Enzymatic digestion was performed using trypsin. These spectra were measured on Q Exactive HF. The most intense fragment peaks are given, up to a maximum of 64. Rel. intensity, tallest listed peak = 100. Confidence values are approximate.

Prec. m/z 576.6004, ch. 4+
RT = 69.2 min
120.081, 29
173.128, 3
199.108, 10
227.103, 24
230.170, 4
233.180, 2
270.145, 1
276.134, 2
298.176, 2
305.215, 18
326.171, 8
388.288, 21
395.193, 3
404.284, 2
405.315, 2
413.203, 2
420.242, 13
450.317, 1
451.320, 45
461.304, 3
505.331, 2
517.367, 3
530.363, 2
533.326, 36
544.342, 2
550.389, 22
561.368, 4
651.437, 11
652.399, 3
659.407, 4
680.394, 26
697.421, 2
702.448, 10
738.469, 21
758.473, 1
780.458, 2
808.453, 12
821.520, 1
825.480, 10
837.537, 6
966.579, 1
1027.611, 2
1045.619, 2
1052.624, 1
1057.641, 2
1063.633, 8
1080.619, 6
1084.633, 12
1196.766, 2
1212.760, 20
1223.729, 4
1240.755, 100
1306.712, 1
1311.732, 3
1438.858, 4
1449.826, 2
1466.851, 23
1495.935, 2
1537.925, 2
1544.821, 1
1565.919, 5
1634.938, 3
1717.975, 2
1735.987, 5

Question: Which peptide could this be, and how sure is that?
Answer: [TMTpro]-DLFQK[TMTpro]PEVSTVK[TMTpro] 99%

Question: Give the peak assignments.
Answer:
ion	m/z
immonium F	120.081
int(PE-CO)	199.108
int(PE)	227.103
int(FQ)	276.134
cleaved tag	305.215
int(PEV)	326.171
int(PEVS)	413.203
b1	420.242
y1	451.320
a2	505.331
int(K[TMTpro]P)	530.363
b2	533.326
y2	550.389
int(QK[TMTpro])	561.368
y3	651.437
a3	652.399
int(K[TMTpro]PE)	659.407
b3	680.394
y4	738.469
int(K[TMTpro]PEV)	758.473
a4	780.458
b4	808.453
int(LFQK[TMTpro])	821.520
y5	837.537
y6	966.579
y7-H2O	1045.619
y7	1063.633
a5	1212.760
b5-NH3	1223.729
b5	1240.755
a7	1438.858
b7-NH3	1449.826
b7	1466.851
y8	1495.935
a8	1537.925
b8	1565.919
b9-H2O	1634.938
b10-H2O	1735.987

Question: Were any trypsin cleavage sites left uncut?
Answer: None were missed.

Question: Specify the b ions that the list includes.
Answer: b1, b2, b3, b4, b5, b7 and b8.